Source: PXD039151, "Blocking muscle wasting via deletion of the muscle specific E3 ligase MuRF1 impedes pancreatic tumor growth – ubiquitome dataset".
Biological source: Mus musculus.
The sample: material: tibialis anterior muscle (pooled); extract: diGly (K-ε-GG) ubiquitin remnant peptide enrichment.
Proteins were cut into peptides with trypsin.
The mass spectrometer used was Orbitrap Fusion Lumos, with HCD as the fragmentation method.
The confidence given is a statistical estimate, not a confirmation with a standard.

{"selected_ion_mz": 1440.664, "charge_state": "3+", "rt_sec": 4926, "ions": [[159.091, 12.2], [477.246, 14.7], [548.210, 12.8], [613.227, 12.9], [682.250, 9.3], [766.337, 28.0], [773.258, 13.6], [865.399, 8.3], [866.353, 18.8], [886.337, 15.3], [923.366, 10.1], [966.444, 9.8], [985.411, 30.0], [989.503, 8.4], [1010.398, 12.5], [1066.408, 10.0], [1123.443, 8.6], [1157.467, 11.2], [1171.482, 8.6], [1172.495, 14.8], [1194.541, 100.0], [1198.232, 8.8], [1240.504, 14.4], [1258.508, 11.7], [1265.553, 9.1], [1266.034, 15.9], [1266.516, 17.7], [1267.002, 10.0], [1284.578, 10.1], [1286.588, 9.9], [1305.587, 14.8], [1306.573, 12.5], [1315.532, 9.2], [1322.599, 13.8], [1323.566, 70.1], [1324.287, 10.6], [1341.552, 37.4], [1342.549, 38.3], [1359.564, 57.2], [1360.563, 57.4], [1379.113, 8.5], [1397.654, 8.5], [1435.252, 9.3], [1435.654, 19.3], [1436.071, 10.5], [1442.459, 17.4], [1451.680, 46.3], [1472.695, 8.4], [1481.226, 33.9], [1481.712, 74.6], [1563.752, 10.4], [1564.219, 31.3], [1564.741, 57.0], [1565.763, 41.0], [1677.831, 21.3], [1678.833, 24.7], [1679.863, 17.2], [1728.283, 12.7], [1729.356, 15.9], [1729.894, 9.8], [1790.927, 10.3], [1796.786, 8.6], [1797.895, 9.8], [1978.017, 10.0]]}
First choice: DYWTYHGSFTTPPC[+57.0215]EEC[+57.0215]IVWLLLKEPMTVSSDQMAK (almost certain)
Calculated mass: 4318.9724 Da
Share of listed intensity explained: 62%
Bonds covered: 18 of 35
Precursor neutral mass: 4318.970 Da
Assigned peaks: 477.246 = y4+ | 766.337 = y7+ | 865.399 = y8+ | 966.444 = y9+ | 1194.541 = y11+ | 1323.566 = y12+ | 1451.680 = y13+ | 1564.741 = y14+ | 1677.831 = y15+ | 1790.927 = y16+ | 1481.226 = y25++ | 866.353 = b6+ | 923.366 = b7+ | 1010.398 = b8+ | 1157.467 = b9+ | 1258.508 = b10+ | 1359.564 = b11+ | 1066.408 = b17++ | 1172.495 = b19++ | 1728.283 = b28++ | 1305.587 = y12-H2O+ | 1306.573 = y12-NH3+ | 1472.695 = y25-NH3++ | 548.210 = b4-H2O+ | 1240.504 = b10-H2O+ | 1341.552 = b11-H2O+ | 613.227 = internal-PPC[+57.0215]EE | 773.258 = internal-PPC[+57.0215]EEC[+57.0215] | 159.091 = imm. W | 1342.549 = b11-H2O+ M+1 | 1360.563 = b11+ M+1 | 1678.833 = y15+ M+1